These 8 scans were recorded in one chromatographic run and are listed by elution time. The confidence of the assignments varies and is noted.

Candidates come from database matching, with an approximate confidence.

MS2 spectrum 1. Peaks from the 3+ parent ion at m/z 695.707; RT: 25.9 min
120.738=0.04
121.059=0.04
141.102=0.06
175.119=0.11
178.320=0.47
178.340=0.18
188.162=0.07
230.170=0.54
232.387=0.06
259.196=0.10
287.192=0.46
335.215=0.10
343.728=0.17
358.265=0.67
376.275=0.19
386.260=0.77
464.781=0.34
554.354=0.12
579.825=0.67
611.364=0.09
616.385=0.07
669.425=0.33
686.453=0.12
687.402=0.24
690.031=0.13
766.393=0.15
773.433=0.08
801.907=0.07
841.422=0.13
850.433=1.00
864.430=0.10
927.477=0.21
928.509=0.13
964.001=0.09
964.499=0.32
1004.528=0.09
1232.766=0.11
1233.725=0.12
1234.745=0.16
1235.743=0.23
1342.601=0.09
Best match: (+229.16)-GVPAGNSDTEGGQPGRK(+229.16)
ID confidence: almost certain, 99%
Could also be: n/a
Fragment matches:
120.738=0.04 = unknown
121.059=0.04 = unknown
141.102=0.06 = unknown
175.119=0.11 = unknown
178.320=0.47 = unknown
178.340=0.18 = unknown
188.162=0.07 = unknown
230.170=0.54 = tag ion
232.387=0.06 = unknown
259.196=0.10 = a(1)
287.192=0.46 = b(1)
335.215=0.10 = y(4)-NH3++
343.728=0.17 = y(4)++
358.265=0.67 = a(2)
376.275=0.19 = y(1)
386.260=0.77 = b(2)
464.781=0.34 = y(7)++
554.354=0.12 = b(4)
579.825=0.67 = y(9)++
611.364=0.09 = b(5)
616.385=0.07 = unknown
669.425=0.33 = y(4)-NH3
686.453=0.12 = y(4)
687.402=0.24 = unknown
690.031=0.13 = p-NH3+++
766.393=0.15 = y(13)++
773.433=0.08 = unknown
801.907=0.07 = y(14)++
841.422=0.13 = y(15)-H2O++
850.433=1.00 = y(15)++
864.430=0.10 = unknown
927.477=0.21 = b(8)
928.509=0.13 = unknown
964.001=0.09 = unknown
964.499=0.32 = unknown
1004.528=0.09 = unknown
1232.766=0.11 = unknown
1233.725=0.12 = unknown
1234.745=0.16 = unknown
1235.743=0.23 = unknown
1342.601=0.09 = unknown

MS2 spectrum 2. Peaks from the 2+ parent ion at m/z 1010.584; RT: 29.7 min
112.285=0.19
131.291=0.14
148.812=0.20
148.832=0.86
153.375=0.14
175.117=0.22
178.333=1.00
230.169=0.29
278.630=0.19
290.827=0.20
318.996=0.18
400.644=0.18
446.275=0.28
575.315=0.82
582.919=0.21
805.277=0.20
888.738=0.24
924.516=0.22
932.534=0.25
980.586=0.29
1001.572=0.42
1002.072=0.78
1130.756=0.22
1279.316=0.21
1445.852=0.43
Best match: (+229.16)-GK(+229.16)K(+229.16)EAEDELSAR
ID confidence: highly likely, 90%
Could also be: n/a
Fragment matches:
112.285=0.19 = unknown
131.291=0.14 = unknown
148.812=0.20 = unknown
148.832=0.86 = unknown
153.375=0.14 = unknown
175.117=0.22 = y(1)
178.333=1.00 = unknown
230.169=0.29 = tag ion
278.630=0.19 = unknown
290.827=0.20 = unknown
318.996=0.18 = unknown
400.644=0.18 = unknown
446.275=0.28 = y(4)
575.315=0.82 = y(5)
582.919=0.21 = unknown
805.277=0.20 = unknown
888.738=0.24 = unknown
924.516=0.22 = unknown
932.534=0.25 = unknown
980.586=0.29 = unknown
1001.572=0.42 = p-H2O++
1002.072=0.78 = p-NH3++
1130.756=0.22 = b(4)
1279.316=0.21 = unknown
1445.852=0.43 = b(7)

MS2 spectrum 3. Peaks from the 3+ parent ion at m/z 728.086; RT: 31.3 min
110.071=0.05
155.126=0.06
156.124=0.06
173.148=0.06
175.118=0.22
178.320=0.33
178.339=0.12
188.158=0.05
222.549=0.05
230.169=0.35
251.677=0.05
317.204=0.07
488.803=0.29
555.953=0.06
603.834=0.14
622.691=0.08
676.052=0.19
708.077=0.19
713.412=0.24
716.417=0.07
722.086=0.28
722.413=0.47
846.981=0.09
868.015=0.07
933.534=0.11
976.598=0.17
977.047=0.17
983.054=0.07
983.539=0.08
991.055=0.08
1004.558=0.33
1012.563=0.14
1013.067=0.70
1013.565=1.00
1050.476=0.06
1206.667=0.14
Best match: (+229.16)-SMK(+229.16)GAGTDEK(+229.16)TLTR
ID confidence: highly likely, 90%
Could also be: n/a
Fragment matches:
110.071=0.05 = unknown
155.126=0.06 = unknown
156.124=0.06 = unknown
173.148=0.06 = unknown
175.118=0.22 = y(1)
178.320=0.33 = unknown
178.339=0.12 = unknown
188.158=0.05 = unknown
222.549=0.05 = unknown
230.169=0.35 = tag ion
251.677=0.05 = unknown
317.204=0.07 = b(1)
488.803=0.29 = y(6)++
555.953=0.06 = unknown
603.834=0.14 = b(8)++
622.691=0.08 = y(13)+++
676.052=0.19 = unknown
708.077=0.19 = unknown
713.412=0.24 = unknown
716.417=0.07 = unknown
722.086=0.28 = p-H2O+++
722.413=0.47 = p-NH3+++
846.981=0.09 = b(10)++
868.015=0.07 = y(12)++
933.534=0.11 = y(13)++
976.598=0.17 = y(6)
977.047=0.17 = unknown
983.054=0.07 = unknown
983.539=0.08 = unknown
991.055=0.08 = unknown
1004.558=0.33 = b(13)++
1012.563=0.14 = unknown
1013.067=0.70 = unknown
1013.565=1.00 = unknown
1050.476=0.06 = unknown
1206.667=0.14 = b(8)

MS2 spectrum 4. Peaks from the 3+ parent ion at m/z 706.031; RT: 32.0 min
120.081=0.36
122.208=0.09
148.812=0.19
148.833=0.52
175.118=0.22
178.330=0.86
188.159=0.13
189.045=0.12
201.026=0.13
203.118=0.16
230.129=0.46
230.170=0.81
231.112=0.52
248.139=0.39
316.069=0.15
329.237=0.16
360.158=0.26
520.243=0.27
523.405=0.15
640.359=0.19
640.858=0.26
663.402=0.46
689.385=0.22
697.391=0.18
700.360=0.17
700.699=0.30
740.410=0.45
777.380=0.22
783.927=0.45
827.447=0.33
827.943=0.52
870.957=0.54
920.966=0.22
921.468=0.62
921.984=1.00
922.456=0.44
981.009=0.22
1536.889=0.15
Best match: unidentified

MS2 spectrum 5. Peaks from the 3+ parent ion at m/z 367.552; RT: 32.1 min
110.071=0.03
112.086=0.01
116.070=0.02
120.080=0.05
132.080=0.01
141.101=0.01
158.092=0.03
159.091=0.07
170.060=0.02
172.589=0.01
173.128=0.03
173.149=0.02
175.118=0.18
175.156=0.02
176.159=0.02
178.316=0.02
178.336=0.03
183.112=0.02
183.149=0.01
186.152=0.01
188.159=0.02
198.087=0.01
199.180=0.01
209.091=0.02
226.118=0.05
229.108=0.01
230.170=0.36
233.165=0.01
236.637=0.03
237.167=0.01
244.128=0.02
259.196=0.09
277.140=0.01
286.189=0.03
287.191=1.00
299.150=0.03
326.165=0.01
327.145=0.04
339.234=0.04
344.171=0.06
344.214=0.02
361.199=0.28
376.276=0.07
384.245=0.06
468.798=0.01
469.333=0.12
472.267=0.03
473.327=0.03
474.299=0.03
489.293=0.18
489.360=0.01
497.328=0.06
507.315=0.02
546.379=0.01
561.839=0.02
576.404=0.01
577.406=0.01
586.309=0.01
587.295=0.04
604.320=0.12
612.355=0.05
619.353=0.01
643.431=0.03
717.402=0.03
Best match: unknown

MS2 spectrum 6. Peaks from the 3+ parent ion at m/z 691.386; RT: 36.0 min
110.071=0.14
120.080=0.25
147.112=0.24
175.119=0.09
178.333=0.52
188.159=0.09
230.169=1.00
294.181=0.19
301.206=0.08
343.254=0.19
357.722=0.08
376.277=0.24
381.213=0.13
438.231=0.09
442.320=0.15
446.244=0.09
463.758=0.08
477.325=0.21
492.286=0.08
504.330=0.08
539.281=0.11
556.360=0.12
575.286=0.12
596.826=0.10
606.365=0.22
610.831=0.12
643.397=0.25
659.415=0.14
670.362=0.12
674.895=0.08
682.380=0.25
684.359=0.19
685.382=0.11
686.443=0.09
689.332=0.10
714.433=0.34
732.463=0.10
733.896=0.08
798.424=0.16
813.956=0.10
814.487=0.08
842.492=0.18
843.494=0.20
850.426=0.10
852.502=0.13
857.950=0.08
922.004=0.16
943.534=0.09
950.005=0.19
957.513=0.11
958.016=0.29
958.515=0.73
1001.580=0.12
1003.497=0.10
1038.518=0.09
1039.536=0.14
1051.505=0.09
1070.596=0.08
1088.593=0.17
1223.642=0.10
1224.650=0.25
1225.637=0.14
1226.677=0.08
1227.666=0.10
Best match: (+229.16)-SEENSSK(+229.16)FVETK(+229.16)
ID confidence: almost certain, 99%
Could also be: n/a
Fragment matches:
110.071=0.14 = unknown
120.080=0.25 = imm. F
147.112=0.24 = unknown
175.119=0.09 = unknown
178.333=0.52 = unknown
188.159=0.09 = unknown
230.169=1.00 = tag ion
294.181=0.19 = unknown
301.206=0.08 = unknown
343.254=0.19 = unknown
357.722=0.08 = unknown
376.277=0.24 = y(1)
381.213=0.13 = unknown
438.231=0.09 = unknown
442.320=0.15 = unknown
446.244=0.09 = b(2)
463.758=0.08 = unknown
477.325=0.21 = y(2)
492.286=0.08 = unknown
504.330=0.08 = unknown
539.281=0.11 = unknown
556.360=0.12 = unknown
575.286=0.12 = b(3)
596.826=0.10 = unknown
606.365=0.22 = y(3)
610.831=0.12 = b(7)++
643.397=0.25 = unknown
659.415=0.14 = unknown
670.362=0.12 = unknown
674.895=0.08 = unknown
682.380=0.25 = unknown
684.359=0.19 = b(8)++
685.382=0.11 = p-H2O+++
686.443=0.09 = unknown
689.332=0.10 = b(4)
714.433=0.34 = unknown
732.463=0.10 = unknown
733.896=0.08 = b(9)++
798.424=0.16 = b(10)++
813.956=0.10 = y(10)++
814.487=0.08 = unknown
842.492=0.18 = unknown
843.494=0.20 = unknown
850.426=0.10 = unknown
852.502=0.13 = y(5)
857.950=0.08 = unknown
922.004=0.16 = unknown
943.534=0.09 = unknown
950.005=0.19 = unknown
957.513=0.11 = unknown
958.016=0.29 = unknown
958.515=0.73 = unknown
1001.580=0.12 = unknown
1003.497=0.10 = unknown
1038.518=0.09 = unknown
1039.536=0.14 = unknown
1051.505=0.09 = unknown
1070.596=0.08 = unknown
1088.593=0.17 = unknown
1223.642=0.10 = unknown
1224.650=0.25 = unknown
1225.637=0.14 = unknown
1226.677=0.08 = unknown
1227.666=0.10 = unknown

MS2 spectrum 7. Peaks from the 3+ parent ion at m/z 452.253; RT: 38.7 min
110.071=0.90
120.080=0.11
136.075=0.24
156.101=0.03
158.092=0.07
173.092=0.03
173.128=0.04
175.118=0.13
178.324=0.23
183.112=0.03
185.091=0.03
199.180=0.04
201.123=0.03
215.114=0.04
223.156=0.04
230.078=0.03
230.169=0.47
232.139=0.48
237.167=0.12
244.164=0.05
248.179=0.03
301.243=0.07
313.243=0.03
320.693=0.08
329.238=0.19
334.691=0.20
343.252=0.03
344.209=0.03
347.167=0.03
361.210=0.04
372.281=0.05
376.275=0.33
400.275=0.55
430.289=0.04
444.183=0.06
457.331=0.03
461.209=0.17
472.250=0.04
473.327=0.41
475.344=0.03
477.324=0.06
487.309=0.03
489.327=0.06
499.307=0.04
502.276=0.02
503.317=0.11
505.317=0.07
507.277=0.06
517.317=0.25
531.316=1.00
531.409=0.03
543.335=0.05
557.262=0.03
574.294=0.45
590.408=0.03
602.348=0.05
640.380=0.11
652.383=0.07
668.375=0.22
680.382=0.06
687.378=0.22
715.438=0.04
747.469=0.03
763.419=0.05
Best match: no confident match

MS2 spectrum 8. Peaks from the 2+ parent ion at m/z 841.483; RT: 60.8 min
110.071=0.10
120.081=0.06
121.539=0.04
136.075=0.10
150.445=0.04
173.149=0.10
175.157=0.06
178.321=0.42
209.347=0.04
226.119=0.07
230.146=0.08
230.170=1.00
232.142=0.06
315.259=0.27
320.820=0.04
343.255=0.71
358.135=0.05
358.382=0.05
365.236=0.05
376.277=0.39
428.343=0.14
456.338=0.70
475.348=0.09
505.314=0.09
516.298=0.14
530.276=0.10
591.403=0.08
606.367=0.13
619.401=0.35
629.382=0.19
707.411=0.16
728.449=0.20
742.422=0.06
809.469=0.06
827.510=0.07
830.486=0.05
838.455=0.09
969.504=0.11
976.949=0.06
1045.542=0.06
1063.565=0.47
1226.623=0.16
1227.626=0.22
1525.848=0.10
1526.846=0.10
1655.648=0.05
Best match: (+229.16)-LLYEALVDC(+57.02)K(+229.16)
ID confidence: less likely, 30%
Could also be: n/a
Fragment matches:
110.071=0.10 = unknown
120.081=0.06 = unknown
121.539=0.04 = unknown
136.075=0.10 = imm. Y
150.445=0.04 = unknown
173.149=0.10 = unknown
175.157=0.06 = unknown
178.321=0.42 = unknown
209.347=0.04 = unknown
226.119=0.07 = unknown
230.146=0.08 = unknown
230.170=1.00 = tag ion
232.142=0.06 = unknown
315.259=0.27 = a(1)
320.820=0.04 = unknown
343.255=0.71 = b(1)
358.135=0.05 = unknown
358.382=0.05 = unknown
365.236=0.05 = unknown
376.277=0.39 = y(1)
428.343=0.14 = a(2)
456.338=0.70 = b(2)
475.348=0.09 = unknown
505.314=0.09 = unknown
516.298=0.14 = unknown
530.276=0.10 = unknown
591.403=0.08 = a(3)
606.367=0.13 = unknown
619.401=0.35 = b(3)
629.382=0.19 = unknown
707.411=0.16 = unknown
728.449=0.20 = unknown
742.422=0.06 = unknown
809.469=0.06 = unknown
827.510=0.07 = unknown
830.486=0.05 = unknown
838.455=0.09 = unknown
969.504=0.11 = unknown
976.949=0.06 = unknown
1045.542=0.06 = unknown
1063.565=0.47 = y(7)
1226.623=0.16 = y(8)
1227.626=0.22 = y(8) M+1
1525.848=0.10 = unknown
1526.846=0.10 = unknown
1655.648=0.05 = unknown
Likely co-fragmented peptide: (+229.16)-GQTLVVQFTVK(+229.16)HEQNIDC(+57.02)GGGYVK(+229.16) (4+, m/z 841.96): 475.348 [y(2)] | 516.298 [b(3)] | 629.382 [b(4)] | 728.449 [b(5)] | 809.469 [y(6)] | 969.504 [y(7)]

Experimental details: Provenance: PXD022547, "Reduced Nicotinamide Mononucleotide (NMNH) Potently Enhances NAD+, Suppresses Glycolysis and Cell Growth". This one is from Homo sapiens. Sample details: material: cultured cells. The protease here was trypsin. Fragmentation was carried out by HCD, with Orbitrap Fusion Lumos as the instrument.